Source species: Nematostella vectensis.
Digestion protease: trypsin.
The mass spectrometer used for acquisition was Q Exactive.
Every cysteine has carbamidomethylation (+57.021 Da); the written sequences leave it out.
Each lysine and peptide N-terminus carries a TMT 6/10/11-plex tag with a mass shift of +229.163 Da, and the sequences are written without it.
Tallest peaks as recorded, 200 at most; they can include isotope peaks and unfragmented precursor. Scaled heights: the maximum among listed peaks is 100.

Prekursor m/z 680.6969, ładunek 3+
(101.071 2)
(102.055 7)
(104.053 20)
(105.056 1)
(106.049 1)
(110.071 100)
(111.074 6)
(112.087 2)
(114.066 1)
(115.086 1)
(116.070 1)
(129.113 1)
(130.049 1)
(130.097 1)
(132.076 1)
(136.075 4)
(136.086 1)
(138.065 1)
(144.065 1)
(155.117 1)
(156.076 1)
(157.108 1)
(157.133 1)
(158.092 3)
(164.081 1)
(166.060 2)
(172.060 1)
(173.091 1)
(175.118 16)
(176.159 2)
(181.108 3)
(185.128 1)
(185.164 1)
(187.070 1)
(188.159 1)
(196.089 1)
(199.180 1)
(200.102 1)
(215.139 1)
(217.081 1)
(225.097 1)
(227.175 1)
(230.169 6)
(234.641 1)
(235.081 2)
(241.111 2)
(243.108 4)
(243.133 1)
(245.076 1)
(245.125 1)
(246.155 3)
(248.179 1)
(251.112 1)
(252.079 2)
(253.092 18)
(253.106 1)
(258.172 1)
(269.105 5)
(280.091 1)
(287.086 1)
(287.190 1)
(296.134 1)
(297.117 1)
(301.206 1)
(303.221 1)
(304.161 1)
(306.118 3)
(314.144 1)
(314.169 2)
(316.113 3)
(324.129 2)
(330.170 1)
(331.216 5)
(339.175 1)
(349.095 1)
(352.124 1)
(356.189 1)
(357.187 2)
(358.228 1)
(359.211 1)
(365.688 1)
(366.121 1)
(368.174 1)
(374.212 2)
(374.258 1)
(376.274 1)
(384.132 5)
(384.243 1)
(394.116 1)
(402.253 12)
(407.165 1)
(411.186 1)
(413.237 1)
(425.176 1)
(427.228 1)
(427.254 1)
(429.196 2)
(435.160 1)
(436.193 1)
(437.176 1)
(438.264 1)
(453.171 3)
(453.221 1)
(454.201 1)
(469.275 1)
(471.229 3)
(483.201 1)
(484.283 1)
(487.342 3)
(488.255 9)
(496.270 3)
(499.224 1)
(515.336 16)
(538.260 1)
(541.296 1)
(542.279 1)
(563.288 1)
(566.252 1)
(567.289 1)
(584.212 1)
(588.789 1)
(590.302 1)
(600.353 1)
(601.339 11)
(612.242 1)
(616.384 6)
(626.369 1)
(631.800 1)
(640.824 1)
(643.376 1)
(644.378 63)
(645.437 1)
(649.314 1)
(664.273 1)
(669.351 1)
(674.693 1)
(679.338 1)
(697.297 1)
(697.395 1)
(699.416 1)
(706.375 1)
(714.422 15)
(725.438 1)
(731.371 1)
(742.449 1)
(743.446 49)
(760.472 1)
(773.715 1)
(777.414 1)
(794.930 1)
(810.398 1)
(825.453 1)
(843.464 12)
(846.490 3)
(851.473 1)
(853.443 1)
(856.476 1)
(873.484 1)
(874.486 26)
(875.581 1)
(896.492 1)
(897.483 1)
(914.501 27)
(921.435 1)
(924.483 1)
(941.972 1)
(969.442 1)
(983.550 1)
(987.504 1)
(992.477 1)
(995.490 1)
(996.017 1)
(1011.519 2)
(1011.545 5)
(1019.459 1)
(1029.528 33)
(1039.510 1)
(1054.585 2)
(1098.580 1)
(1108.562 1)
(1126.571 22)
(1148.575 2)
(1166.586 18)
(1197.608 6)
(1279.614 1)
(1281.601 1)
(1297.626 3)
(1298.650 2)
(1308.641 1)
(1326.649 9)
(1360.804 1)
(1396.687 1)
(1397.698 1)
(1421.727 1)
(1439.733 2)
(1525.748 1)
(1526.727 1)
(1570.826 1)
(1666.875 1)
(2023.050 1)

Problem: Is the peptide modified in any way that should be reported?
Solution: The answer is no.

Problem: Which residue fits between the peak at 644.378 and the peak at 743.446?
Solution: gap=99.068; residue=valine (V); residue mass=99.068

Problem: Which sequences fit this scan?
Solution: TAIEVMHDAELLNQAR [confident, 99%]

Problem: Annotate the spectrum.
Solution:
110.071	imm(H)
644.378	b4
743.446	b5
1029.528	y9
914.501	y8
874.486	b6
1126.571	b8
104.053	imm(M)
253.092	internal HD
1166.586	y10
515.336	b3
175.118	y1
714.422	y6
843.464	y7
402.253	b2
601.339	y5
1326.649	b10
488.255	y4
102.055	imm(E)
111.074	imm(H)+i
1197.608	b9
230.169	whole tag
616.384	a4
269.105	internal MH
331.216	b1
1011.545	b7
384.132	internal MHD
243.108	internal NQ
471.229	y4-17
1297.626	y11
158.092	y1-17
487.342	a3
453.171	internal HDAE
316.113	internal DAE
246.155	y2
846.490	a6
1148.575	y10-18
324.129	internal HDA
1439.733	b11
374.212	y3
241.111	internal MH-28
1298.650	a10
1011.519	y9-18
314.169	internal AIE
357.187	y3-17
429.196	internal DAEL
112.087	imm(R-17)
101.071	imm(Q)
897.483	y8-17
825.453	y7-18
314.144	internal NQA
187.070	internal DA
374.258	a2
225.097	internal HD-28
243.133	internal IE
983.550	a7
303.221	a1
1108.562	b8-18
157.133	internal AI-28
356.189	internal LNQ
1308.641	b10-18
483.201	internal VMHD
856.476	b6-18
157.108	y1-18
105.056	imm(M)+i
368.174	internal VMH
469.275	internal LLNQ
626.369	b4-18
697.395	y6-17
896.492	y8-18
200.102	internal QA
384.243	b2-18
185.128	internal AI
725.438	b5-18
1396.687	y12
649.314	y11^2
924.483	b15-18^2
427.228	internal LNQA
1098.580	a8
590.302	b9-18^2
1421.727	b11-18
674.693	p-18^3
215.139	internal IE-28
129.113	imm(R)
413.237	internal AIEV
1397.698	y12+i
427.254	internal AELL
1525.748	y13
199.180	internal LL-28
227.175	internal LL
1279.614	y11-18

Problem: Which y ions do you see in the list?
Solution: y1, y2, y3, y4, y5, y6, y7, y8, y9, y10, y11, y12 and y13.

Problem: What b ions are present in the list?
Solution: b1, b2, b3, b4, b5, b6, b7, b8, b9, b10 and b11.